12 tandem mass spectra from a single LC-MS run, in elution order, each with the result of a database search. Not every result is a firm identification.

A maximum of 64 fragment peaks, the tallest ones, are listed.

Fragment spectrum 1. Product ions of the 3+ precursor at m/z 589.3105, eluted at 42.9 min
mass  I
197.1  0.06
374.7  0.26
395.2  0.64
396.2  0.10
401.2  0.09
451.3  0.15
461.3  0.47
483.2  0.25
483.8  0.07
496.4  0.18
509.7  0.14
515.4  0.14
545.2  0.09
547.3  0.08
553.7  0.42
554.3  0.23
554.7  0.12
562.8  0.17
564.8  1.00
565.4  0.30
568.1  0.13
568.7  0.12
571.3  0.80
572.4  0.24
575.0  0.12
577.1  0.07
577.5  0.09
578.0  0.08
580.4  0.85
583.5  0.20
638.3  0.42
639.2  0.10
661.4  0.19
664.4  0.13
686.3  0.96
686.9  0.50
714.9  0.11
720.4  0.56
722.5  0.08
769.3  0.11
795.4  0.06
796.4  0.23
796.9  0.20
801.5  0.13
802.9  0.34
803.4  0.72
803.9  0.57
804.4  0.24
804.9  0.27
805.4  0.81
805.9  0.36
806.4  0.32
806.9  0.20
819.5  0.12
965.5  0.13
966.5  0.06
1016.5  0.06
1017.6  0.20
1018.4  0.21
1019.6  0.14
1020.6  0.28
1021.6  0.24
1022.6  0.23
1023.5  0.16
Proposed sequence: no confident match
Neutral mass: 1764.910 Da

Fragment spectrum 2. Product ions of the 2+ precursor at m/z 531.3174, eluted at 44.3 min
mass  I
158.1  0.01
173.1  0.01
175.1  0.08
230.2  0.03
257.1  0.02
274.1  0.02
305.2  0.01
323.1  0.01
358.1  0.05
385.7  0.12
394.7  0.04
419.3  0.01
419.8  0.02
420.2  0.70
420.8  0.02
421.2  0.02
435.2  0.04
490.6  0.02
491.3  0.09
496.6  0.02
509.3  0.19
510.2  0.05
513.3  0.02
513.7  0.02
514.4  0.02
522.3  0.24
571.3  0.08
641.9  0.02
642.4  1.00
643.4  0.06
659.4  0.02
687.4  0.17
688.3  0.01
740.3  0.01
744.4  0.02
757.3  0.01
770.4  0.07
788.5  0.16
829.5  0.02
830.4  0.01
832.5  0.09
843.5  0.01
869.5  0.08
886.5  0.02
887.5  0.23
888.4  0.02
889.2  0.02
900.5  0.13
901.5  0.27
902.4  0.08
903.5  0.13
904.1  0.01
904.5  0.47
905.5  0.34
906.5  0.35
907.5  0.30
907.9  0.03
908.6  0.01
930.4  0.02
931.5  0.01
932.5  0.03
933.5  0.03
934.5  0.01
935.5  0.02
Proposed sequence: (tmtpro)-DAPVTVR, moderate, 75%
Neutral mass: 1060.620 Da
Interpreted peaks: 175.1 y1; 257.1 y2-NH3; 274.1 y2; 358.1 y3-NH3; 420.2 b1; 491.3 b2; 522.3 p-H2O^2; 571.3 y5; 642.4 y6; 643.4 y6+i; 659.4 a4; 687.4 b4; 688.3 b4+i; 770.4 b5-H2O; 788.5 b5; 869.5 b6-H2O; 887.5 b6; 888.4 b6+i

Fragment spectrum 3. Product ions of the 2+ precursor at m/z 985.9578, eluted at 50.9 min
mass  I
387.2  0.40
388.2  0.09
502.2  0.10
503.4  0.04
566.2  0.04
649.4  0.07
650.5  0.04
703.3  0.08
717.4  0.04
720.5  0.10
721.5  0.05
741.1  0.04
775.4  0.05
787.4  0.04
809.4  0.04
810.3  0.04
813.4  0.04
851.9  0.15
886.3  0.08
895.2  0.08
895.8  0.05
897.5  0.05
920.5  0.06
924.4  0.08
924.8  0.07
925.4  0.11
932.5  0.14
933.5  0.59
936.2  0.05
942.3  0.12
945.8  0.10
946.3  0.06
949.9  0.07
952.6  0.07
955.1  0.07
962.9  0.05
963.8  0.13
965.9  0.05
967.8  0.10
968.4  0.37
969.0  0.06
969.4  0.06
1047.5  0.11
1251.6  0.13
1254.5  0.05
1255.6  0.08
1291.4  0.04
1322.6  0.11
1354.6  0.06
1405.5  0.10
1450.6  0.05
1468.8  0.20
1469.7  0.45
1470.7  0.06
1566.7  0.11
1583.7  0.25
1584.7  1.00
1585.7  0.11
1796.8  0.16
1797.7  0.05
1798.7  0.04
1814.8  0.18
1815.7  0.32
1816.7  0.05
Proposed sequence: no peptide assigned
Neutral mass: 1969.901 Da

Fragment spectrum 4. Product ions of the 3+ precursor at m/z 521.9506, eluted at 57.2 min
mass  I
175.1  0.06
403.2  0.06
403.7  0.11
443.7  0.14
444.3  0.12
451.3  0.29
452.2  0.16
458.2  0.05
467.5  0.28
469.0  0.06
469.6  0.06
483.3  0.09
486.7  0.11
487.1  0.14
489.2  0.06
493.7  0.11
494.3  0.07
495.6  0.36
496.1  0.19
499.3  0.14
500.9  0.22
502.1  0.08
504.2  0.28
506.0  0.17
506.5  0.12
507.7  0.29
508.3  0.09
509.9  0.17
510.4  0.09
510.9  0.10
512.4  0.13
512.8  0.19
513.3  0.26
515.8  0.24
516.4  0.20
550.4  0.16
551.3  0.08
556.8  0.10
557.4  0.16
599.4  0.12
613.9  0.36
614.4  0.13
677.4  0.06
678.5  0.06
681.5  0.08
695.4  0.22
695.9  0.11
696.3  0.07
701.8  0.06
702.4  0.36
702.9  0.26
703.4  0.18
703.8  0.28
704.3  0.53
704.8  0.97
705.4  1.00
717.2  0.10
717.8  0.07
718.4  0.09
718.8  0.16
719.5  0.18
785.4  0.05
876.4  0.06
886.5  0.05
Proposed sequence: (ac)-MRRVEATNLLYR, weak, 45%
Neutral mass: 1562.830 Da
Interpreted peaks: 175.1 y1; 443.7 b7^2; 451.3 y3; 500.9 b8^2; 557.4 b9^2 or a4; 613.9 b10^2; 695.4 b11^2; 785.4 b6; 886.5 b7

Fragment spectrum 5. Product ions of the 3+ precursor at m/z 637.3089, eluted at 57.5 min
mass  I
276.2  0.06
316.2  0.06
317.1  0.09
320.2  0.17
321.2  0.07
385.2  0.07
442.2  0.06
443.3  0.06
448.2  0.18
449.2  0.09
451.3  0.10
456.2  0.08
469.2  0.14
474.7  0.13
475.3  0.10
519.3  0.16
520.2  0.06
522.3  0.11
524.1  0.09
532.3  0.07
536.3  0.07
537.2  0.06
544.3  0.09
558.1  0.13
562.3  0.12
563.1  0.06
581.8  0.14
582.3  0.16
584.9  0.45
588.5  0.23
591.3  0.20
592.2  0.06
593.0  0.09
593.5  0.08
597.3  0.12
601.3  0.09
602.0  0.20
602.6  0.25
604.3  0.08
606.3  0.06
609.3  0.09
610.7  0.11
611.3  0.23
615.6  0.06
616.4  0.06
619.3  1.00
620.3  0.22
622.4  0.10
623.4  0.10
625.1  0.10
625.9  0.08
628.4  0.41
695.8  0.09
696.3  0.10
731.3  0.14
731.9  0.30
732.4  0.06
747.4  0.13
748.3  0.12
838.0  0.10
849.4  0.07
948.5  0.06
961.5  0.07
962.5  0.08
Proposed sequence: none found
Neutral mass: 1908.905 Da

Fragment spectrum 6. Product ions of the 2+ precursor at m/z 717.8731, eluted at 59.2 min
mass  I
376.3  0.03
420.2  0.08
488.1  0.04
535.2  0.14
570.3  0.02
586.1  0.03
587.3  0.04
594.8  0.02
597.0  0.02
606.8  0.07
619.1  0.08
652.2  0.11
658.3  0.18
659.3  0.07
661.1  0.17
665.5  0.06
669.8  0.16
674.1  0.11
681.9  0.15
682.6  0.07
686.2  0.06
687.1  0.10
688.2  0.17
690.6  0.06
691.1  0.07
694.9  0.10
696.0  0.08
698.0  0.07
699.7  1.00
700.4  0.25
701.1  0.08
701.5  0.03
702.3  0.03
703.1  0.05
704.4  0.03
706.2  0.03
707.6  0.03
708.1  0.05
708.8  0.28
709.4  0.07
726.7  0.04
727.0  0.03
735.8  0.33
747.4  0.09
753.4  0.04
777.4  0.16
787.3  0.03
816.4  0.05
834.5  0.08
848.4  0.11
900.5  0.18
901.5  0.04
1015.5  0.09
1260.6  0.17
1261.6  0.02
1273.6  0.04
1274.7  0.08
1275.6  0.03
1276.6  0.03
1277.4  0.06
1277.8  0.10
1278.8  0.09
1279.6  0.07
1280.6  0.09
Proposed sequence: (tmtpro)-DDLEAPSLDR, strong, 95%
Mass error: -0.4 ppm; Intensity explained: 25%; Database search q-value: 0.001; Neutral mass: 1433.732 Da
Interpreted peaks: 420.2 b1; 535.2 b2; 570.3 y5-NH3; 587.3 y5; 658.3 y6; 659.3 y6+i; 708.8 p-H2O^2; 777.4 b4; 787.3 y7; 848.4 b5; 900.5 y8; 901.5 y8+i; 1015.5 y9; 1260.6 b9; 1261.6 b9+i

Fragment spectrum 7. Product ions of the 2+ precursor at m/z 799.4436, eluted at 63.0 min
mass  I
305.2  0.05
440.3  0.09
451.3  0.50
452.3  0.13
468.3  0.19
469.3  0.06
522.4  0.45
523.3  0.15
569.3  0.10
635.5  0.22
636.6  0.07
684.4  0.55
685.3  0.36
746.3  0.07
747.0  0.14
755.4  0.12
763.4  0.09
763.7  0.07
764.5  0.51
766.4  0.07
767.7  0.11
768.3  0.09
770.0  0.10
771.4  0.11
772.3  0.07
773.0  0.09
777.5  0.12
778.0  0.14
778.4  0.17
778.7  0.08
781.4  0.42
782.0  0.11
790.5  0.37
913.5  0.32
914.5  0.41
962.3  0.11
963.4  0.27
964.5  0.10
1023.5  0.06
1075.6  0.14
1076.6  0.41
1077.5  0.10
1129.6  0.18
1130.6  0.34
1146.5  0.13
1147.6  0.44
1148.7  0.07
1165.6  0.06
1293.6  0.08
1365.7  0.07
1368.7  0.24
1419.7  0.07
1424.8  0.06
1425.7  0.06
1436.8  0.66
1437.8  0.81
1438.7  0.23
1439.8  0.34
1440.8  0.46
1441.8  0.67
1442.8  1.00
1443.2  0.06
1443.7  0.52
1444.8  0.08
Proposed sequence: no confident match
Neutral mass: 1596.873 Da

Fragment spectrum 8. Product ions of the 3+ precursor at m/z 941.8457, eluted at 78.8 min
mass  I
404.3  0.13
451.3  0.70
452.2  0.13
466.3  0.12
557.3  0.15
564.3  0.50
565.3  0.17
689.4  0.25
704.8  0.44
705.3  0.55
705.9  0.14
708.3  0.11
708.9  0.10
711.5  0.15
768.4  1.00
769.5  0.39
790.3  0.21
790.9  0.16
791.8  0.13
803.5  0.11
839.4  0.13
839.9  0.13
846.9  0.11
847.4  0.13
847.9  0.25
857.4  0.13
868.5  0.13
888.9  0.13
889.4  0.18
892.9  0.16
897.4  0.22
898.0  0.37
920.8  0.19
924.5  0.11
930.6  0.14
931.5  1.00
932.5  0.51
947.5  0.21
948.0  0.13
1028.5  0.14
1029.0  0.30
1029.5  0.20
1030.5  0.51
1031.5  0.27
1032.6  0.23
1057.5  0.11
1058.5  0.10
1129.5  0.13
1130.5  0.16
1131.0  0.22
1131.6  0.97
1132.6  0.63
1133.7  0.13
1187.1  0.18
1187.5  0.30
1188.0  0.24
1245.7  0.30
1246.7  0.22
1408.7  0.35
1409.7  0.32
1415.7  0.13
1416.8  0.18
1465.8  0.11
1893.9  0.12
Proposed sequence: (tmtpro)-VTALNQTVNYGGGDVVYGM(ox)IK(tmtpro), very strong, 99%
Mass error: +0.7 ppm; Intensity explained: 68%; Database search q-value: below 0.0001; Neutral mass: 2822.515 Da
Interpreted peaks: 404.3 b1; 451.3 y1; 452.2 y1+i; 466.3 y5^2 or b6^2; 564.3 y2; 565.3 y2+i; 689.4 b4; 705.3 b10^2; 708.3 y11^2; 711.5 y3; 768.4 y4; 769.5 y4+i; 790.9 b13^2; 803.5 b5; 847.4 y13^2; 847.9 b14^2; 898.0 b15^2; 931.5 y5 or b6; 947.5 y15^2 or b16^2; 1029.0 b17^2; 1030.5 y6; 1031.5 y6+i; 1057.5 b18^2; 1129.5 y7; 1131.0 b19^2; 1131.6 b8; 1132.6 b8+i; 1187.5 b20^2; 1245.7 b9; 1246.7 b9+i; 1408.7 b10; 1409.7 b10+i; 1415.7 y11; 1465.8 b11

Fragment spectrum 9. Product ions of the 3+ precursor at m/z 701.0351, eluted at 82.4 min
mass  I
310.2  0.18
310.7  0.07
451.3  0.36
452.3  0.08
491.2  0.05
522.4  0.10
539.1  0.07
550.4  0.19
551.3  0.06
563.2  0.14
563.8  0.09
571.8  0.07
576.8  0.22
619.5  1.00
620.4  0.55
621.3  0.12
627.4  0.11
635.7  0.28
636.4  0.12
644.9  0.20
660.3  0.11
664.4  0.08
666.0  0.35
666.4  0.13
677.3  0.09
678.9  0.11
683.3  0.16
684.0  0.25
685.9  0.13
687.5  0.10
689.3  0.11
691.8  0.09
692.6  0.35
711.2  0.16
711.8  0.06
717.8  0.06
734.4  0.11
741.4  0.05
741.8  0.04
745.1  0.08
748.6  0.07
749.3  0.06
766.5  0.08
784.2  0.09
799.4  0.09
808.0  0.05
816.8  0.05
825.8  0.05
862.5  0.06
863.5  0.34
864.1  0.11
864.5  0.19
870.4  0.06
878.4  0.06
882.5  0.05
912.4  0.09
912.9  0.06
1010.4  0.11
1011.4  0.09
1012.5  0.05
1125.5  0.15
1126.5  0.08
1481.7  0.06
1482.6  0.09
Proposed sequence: not identified
Neutral mass: 2100.083 Da

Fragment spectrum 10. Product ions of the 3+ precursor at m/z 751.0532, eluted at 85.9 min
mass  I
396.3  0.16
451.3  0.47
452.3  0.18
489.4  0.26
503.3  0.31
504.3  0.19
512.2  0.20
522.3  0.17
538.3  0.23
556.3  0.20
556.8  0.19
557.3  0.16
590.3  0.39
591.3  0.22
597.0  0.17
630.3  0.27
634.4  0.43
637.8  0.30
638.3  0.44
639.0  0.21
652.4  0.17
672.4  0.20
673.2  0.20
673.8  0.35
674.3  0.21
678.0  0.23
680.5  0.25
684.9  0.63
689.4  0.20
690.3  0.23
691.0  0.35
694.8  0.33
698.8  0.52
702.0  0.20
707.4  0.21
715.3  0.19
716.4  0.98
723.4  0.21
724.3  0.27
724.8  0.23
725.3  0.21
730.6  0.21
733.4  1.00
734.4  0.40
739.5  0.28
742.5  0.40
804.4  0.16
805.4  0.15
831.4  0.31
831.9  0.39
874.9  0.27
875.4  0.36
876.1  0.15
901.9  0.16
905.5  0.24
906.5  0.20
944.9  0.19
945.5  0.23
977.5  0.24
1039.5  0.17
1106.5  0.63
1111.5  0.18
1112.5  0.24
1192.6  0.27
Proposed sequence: (tmtpro)-YWLDTGAYATDVSSAGLR as its M+1 isotope, strong, 90%
Intensity explained: 22%; Neutral mass: 2250.138 Da (M+1 peak)
Interpreted peaks: 503.3 y5; 590.3 y6; 634.4 y13^2; 672.4 y7-NH3; 673.8 b9^2; 684.9 y14^2; 689.4 y7; 739.5 a3; 742.5 y15^2; 804.4 y8; 831.4 b12^2; 905.5 y9; 1111.5 b7

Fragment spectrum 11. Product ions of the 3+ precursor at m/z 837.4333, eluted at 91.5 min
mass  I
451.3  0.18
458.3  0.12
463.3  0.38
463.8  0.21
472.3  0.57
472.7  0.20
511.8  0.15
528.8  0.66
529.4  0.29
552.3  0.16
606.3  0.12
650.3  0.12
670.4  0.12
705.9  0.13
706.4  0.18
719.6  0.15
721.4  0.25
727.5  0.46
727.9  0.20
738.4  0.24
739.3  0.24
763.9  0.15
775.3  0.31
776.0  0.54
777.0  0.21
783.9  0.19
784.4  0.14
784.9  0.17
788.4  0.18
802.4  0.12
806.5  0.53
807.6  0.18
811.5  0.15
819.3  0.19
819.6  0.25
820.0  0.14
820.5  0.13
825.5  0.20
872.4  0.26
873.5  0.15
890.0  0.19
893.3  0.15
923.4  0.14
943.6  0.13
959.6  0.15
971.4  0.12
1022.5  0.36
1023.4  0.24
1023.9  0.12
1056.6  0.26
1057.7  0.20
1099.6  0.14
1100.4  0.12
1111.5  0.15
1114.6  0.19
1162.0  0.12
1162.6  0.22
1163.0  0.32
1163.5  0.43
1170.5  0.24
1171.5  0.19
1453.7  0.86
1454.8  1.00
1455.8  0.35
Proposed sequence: none found
Neutral mass: 2509.278 Da

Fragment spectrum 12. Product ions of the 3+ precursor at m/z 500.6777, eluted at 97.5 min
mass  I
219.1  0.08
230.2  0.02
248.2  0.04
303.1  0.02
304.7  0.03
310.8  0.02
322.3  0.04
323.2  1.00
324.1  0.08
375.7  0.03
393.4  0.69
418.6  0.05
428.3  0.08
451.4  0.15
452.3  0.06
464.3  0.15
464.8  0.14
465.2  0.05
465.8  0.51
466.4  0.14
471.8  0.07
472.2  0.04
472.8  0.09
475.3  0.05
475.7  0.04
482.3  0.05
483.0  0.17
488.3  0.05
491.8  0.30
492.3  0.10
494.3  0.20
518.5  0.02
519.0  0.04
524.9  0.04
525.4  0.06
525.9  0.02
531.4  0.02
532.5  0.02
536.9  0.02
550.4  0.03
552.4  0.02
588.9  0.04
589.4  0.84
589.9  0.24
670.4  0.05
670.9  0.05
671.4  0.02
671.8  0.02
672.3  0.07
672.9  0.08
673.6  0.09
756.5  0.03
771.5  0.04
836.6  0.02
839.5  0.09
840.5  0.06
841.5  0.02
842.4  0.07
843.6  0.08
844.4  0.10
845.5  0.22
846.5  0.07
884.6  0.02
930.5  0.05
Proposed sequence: no reliable match
Neutral mass: 1499.011 Da

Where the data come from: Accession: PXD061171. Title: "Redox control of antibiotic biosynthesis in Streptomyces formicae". The sample material stems from Streptomyces formicae. Conditions of this sample: material: whole-cell biomass; medium: SFM agar; time: 5 days growth. Enzymatic digestion was performed using trypsin. How were the spectra acquired? On Orbitrap Eclipse, using CID. Fragment m/z values are accurate only to about 0.5.